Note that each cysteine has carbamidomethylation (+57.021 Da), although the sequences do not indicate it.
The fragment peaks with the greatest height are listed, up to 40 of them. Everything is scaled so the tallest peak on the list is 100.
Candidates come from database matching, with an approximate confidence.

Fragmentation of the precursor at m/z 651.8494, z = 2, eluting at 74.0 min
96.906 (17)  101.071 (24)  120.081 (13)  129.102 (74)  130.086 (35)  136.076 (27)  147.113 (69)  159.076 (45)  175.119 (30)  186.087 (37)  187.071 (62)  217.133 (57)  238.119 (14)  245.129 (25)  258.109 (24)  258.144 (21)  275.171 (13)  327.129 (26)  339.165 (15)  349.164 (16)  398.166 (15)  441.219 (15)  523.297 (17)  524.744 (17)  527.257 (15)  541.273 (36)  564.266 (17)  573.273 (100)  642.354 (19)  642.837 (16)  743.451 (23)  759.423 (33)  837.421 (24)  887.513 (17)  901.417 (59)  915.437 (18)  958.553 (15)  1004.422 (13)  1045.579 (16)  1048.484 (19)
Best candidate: DAASAKLEELQK - 99%
Modified residues: none
Elemental formula: C55H95N15O21
Precursor mass error: +1.2 ppm
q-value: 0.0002
Neutral mass: 1301.684 Da
Labelled peaks: {"147.113": "y1", "275.171": "y2", "759.423": "y6", "887.513": "y7", "958.553": "y8", "1045.579": "y9", "523.297": "y9(2+)", "187.071": "b2", "258.109": "b3", "915.437": "b9", "129.102": "y1-H2O", "130.086": "y1-NH3", "258.144": "y2-NH3", "327.129": "b4-H2O", "398.166": "b5-H2O", "159.076": "a2", "642.837": "p-H2O(2+)", "101.071": "Imm-Q"}

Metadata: Sample source (organism): Phormidium sp. OSCR. Recorded for this sample: material: cell pellet; treatment: 13C-bicarbonate (2% 13C); setting: stirred photobioreactor, 16:8 h light:dark. Enzymatic digestion was performed using trypsin. For these measurements the instrument was Q Exactive and fragmentation was done by HCD.